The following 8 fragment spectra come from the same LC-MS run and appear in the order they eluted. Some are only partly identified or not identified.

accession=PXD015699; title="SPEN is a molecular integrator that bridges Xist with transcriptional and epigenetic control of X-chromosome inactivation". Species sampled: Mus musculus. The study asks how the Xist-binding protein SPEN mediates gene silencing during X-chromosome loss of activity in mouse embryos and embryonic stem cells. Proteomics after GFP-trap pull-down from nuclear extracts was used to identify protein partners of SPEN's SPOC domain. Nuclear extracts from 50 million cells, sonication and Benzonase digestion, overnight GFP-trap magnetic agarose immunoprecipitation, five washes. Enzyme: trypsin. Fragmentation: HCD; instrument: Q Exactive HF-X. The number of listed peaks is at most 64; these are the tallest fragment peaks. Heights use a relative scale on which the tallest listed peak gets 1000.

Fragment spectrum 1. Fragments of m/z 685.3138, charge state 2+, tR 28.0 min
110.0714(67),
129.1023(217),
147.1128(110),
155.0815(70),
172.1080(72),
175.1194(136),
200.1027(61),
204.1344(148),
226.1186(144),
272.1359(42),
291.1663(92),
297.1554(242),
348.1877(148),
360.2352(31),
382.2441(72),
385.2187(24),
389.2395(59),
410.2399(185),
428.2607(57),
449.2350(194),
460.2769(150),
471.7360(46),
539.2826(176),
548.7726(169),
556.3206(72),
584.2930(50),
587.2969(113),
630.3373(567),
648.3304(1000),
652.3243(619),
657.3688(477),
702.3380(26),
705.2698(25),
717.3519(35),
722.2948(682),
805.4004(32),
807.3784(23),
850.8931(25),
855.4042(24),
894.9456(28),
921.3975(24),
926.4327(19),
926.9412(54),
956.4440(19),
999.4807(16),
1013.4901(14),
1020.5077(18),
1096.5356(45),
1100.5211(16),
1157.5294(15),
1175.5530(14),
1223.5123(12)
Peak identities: y1 +K 147.1128, y2 +G 204.1344, y3 +S 291.1663, y4 +G 348.1877, y5 +T 449.2350, y7 +AQ 648.3304, b2 +RD 272.1359, b3 +L 385.2187, b5 +MA 587.2969, b6 +C(diox) 722.2948, b8 +AQ 921.3975, b12 1223.5123, y1-18 129.1023, b6-17 705.2698
Suggested sequence: RDLMAC(diox)AQTGSGK, 0.85
Mods: dioxidation on C6; Monoisotopic mass: 1368.6126 Da; Matched intensity: 42%; Observed mass: 1368.613 Da; Order taken from the database: R1-D2, M4-A5, A7-Q8

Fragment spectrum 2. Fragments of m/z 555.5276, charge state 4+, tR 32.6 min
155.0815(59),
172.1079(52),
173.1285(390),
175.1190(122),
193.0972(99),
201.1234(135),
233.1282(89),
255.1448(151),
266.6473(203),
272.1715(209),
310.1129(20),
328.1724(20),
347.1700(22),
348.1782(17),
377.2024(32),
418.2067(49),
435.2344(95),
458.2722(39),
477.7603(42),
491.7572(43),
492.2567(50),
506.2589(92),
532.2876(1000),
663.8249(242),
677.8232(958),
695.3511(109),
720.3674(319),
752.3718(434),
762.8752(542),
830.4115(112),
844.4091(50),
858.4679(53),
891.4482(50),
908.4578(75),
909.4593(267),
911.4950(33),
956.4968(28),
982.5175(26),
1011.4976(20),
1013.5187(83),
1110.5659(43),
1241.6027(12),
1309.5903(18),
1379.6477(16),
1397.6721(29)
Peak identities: y1 +R 175.1190, y2 +P 272.1715, y3 +Y 435.2344, y4 +P 532.2876, y4^2 266.6473, y5 +Y 695.3511, y5^2 348.1782, y6 +G 752.3718, b3 +RGN 328.1724, b9^2 491.7572, b15^2 677.8232, b17^2 +IG 762.8752, b18^2 +Y 844.4091, y2-17 255.1448, y3-17 418.2067, b8-17 908.4578, b9^2+i 492.2567
Suggested sequence: RGNMPQR(me2)GGGGGSGGIGYPYPR, 0.30
Observed mass: 2218.081 Da

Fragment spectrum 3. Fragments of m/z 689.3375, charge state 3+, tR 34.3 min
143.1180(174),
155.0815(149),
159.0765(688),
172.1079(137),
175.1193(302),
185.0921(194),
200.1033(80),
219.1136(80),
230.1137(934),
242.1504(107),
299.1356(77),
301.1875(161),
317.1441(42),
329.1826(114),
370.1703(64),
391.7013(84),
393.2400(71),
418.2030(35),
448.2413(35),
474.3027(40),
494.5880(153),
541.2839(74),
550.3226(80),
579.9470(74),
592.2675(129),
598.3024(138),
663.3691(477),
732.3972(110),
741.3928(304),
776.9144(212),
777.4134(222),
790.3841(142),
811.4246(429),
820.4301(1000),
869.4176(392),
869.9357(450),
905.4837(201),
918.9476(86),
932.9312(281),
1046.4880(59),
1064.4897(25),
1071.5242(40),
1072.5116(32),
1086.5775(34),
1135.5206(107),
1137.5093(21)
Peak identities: y1 +R 175.1193, y7^2 393.2400, y10^2 +AKD 550.3226, y12^2 +PE 663.3691, y14^2 +SS(ph) 790.3841, y16^2 +SA 869.4176, y17^2 +V 918.9476, b2 +SA 159.0765, b3 +A 230.1137, b4 +V 329.1826, y14-98^2 741.3928, y15-98^2 776.9144, y16-98^2 820.4301, y18-98^2 905.4837, a4 301.1875, int. AAV 242.1504, y15-98^2+i 777.4134
Suggested sequence: SAAVSASS(ph)PEAKDLNGGLRR, 0.65; alternatively SAAVSAS(ph)SPEAKDLNGGLRR, 0.25
These differ only in where the modification sits.
Observed mass: 2064.991 Da

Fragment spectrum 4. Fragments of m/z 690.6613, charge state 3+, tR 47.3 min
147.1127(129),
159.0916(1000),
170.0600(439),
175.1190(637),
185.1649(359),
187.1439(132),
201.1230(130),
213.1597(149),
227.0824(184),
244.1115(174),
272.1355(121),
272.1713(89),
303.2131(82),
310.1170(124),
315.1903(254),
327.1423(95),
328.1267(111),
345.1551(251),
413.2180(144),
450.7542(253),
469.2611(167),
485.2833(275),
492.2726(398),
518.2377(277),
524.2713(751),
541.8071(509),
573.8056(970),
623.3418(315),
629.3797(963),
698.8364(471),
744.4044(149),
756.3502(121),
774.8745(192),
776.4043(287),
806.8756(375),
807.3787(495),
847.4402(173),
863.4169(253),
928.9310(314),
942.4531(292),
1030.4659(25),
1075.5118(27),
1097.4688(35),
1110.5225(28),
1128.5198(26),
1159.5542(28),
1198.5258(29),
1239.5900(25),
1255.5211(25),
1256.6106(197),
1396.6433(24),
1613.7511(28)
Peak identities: y1 +R 175.1190, y2 +K 303.2131, y5 +PQT 629.3797, y5^2 315.1903, y6 +D 744.4044, y7^2 +R 450.7542, y8^2 +M(ox) 524.2713, y9^2 +V 573.8056, y10^2 +V 623.3418, y11^2 +C(triox) 698.8364, y12^2 +D 756.3502, y13^2 +T 806.8756, y14^2 +L 863.4169, y16^2 +GT 942.4531, b2 +WG 244.1115, b3 +T 345.1551, y8-64^2 492.2726, y9-64^2 541.8071, y13-64^2 774.8745, b3-18 327.1423, int. RD 272.1355, int. VM(ox)RD 518.2377, imm(W) 159.0916, y13^2+i 807.3787
Suggested sequence: WGTLTDC(triox)VVM(ox)RDPQTKR, 0.90
Mods: trioxidation on C7 and oxidation on M10; Monoisotopic mass: 2068.9670 Da; Matched intensity: 72%; Observed mass: 2068.962 Da; Order taken from the database: P13-T15

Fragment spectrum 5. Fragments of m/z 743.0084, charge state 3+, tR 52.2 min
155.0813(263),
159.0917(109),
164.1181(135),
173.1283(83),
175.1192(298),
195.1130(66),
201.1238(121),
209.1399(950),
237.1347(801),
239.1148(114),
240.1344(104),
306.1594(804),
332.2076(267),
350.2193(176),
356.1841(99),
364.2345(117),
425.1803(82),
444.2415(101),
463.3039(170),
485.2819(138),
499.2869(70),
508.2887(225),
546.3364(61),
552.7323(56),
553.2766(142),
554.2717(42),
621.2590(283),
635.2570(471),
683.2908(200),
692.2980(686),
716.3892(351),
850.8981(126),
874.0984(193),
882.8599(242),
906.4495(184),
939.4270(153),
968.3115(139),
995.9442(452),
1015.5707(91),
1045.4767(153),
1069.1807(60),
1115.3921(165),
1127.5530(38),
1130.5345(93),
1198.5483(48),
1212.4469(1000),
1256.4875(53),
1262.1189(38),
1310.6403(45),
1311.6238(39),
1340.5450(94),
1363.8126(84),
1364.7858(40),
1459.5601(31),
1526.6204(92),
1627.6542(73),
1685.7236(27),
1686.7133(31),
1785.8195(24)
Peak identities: y1 +R 175.1192, y9 1115.3921, y10 +P 1212.4469, y11 +K 1340.5450, y13 +GE 1526.6204, y14 +T 1627.6542, y15^2 +H 882.8599, y17^2 +LI 995.9442, y18^2 +V 1045.4767, b2 +HV 237.1347, b3 +L 350.2193, b4 +I 463.3039, b8^2 444.2415, b9 +K 1015.5707, b9^2 508.2887, b3-18 332.2076, b9-18^2 499.2869, a2 209.1399, int. HT 239.1148, int. LIH 364.2345, int. HTGE 425.1803
Suggested sequence: HVLIHTGEKPFECDVCD(-h2o)M(ox)R, 0.80
Observed mass: 2226.003 Da

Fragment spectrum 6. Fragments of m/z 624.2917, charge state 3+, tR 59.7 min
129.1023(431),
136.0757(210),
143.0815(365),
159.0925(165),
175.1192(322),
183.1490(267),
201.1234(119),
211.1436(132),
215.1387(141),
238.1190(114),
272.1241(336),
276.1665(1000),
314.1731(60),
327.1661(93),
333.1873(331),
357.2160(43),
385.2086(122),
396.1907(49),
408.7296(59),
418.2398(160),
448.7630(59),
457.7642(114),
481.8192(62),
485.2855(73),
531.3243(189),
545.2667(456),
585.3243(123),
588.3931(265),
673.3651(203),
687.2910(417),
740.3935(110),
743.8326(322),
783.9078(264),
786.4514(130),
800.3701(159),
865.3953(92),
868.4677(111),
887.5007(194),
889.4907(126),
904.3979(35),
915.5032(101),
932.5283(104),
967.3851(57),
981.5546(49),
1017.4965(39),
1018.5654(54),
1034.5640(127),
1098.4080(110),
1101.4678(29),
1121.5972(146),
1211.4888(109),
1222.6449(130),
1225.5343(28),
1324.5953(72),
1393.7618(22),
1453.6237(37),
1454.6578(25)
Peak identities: y1 +R 175.1192, y2 +T 276.1665, y12^2 687.2910, y13^2 +L 743.8326, y14^2 +L 800.3701, b2 +AA 143.0815, b3 +E 272.1241, b4 +L 385.2086, a4 357.2160, int. AEL 314.1731
Suggested sequence: AAELLM(ox)SCFRVCASD(-h2o)TR, 0.15; alternatively AAELLM(ox)SCFRVCAS(-h2o)DTR, 0.15; alternatively AAELLM(ox)S(-h2o)CFRVCASDTR, 0.10
These differ only in where the modification sits.
Observed mass: 1869.853 Da

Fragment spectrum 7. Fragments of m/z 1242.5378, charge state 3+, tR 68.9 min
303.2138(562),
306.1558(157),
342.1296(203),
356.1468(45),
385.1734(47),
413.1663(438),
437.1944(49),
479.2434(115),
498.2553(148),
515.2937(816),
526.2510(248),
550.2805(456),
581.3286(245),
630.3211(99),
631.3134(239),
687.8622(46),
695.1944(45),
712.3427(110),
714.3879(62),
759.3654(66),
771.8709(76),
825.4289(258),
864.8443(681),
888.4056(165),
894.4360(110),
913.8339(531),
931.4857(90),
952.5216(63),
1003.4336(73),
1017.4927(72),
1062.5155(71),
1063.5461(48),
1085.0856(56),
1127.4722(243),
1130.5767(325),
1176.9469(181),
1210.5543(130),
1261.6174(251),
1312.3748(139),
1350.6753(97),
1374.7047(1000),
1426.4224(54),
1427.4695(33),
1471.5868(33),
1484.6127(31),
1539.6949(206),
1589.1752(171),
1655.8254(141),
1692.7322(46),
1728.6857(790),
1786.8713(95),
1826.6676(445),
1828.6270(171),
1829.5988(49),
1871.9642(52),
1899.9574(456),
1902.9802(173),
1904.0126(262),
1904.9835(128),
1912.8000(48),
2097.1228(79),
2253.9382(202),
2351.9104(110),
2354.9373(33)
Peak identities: y2 +KR 303.2138, y4 +PD 515.2937, y5 +D 630.3211, y6 +E 759.3654, y7 +E 888.4056, y8 +D 1003.4336, y15 1826.6676, y15^2 913.8339, y20 2351.9104, y30^2 1692.7322, b4 479.2434, b5 +A 550.2805, b9 931.4857, b10 +M 1062.5155, b12 +QA 1261.6174, b12^2 631.3134, b13 +I 1374.7047, b13^2 687.8622, b17 1786.8713, b18 +I 1899.9574, y15-98 1728.6857, y15-98^2 864.8443, y17-98 1912.8000, y20-98 2253.9382, y20-98^2 1127.4722, a18 1871.9642, int. PHA 306.1558, int. PED 342.1296, int. PEE 356.1468, int. PEDA 413.1663, int. PEDAI 526.2510, int. PEES(ph)GD 695.1944
Suggested sequence: MLPHAPGVQMQAIPEDAIPEES(ph)GDEDEEDPDKR, 0.90
Mods: phosphorylation on S22; Monoisotopic mass: 3724.5910 Da; Matched intensity: 70%; Observed mass: 3724.592 Da; Order taken from the database: M1-P3, P6-Q9, Q11-A12, P14-A17, P19-E25, P30-D31, K32-R33

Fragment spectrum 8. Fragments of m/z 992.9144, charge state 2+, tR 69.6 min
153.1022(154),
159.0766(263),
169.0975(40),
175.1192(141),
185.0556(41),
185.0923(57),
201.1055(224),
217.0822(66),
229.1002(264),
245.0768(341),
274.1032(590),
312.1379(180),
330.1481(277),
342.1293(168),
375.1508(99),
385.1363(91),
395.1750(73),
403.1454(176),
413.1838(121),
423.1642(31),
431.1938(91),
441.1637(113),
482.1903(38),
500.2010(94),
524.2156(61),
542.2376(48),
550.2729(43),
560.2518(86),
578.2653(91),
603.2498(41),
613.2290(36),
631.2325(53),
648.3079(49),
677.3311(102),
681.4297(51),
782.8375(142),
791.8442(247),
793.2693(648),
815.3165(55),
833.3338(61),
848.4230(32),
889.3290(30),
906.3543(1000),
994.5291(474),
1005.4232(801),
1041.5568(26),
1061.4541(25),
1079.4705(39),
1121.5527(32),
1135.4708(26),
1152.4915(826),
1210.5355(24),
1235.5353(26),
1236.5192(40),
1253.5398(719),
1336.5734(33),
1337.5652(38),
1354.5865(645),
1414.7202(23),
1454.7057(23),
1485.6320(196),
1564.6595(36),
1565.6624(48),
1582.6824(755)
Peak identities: y1 +R 175.1192, y13 1485.6320, y14 +P 1582.6824, y14^2 791.8442, b2 +SA 159.0766, b3 +D 274.1032, b4 +E 403.1454, b5 +P 500.2010, y14-18 1564.6595, y14-17 1565.6624, y14-18^2 782.8375, b4-18 385.1363, b5-18 482.1903, a4 375.1508, int. DEP 342.1293
Suggested sequence: SADEPM(ox)TTFVLCNE(-h2o)CGNR, 0.15; alternatively SADEPM(ox)T(-h2o)TFVLCNECGNR, 0.10; alternatively SADEPM(ox)TT(-h2o)FVLCNECGNR, 0.10
These differ only in where the modification sits.
Observed mass: 1983.814 Da